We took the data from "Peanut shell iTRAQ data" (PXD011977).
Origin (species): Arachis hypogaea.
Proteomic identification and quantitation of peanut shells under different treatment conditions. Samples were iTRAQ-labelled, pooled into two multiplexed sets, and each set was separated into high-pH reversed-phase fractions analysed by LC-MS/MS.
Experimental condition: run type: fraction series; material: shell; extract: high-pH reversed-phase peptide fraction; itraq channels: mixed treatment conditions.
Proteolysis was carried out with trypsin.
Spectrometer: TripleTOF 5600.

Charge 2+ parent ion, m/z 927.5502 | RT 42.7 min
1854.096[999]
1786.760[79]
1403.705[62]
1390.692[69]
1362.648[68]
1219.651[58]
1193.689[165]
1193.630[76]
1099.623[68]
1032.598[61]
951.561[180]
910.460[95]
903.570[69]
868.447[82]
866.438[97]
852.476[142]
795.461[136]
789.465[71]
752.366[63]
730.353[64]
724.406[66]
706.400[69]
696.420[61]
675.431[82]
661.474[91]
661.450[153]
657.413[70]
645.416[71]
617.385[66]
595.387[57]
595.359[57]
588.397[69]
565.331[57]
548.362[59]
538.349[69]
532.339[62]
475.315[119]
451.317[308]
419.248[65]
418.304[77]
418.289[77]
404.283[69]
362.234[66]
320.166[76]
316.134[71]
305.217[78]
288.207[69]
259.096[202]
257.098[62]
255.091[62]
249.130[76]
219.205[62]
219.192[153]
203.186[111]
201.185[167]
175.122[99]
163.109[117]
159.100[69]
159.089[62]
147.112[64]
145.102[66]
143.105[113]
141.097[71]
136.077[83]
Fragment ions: b1 (362.234), y1 (451.317), b2 (475.315), a3 (548.362), y3 (661.450), b5 (852.476), y5 (903.570), b6 (951.561), b8 (1193.689)
Candidates:
1. [+304.2054]-GLTEFVLEPLK[+304.2054] (firm)
PTMs: an iTRAQ 8-plex tag on the N-terminus and an iTRAQ 8-plex tag on K11; Chemical formula: C73[13C]14H144N18[15N]2O23; Precursor error: -14.3 ppm; Intensity explained: 19%; Bonds covered: 6 of 10; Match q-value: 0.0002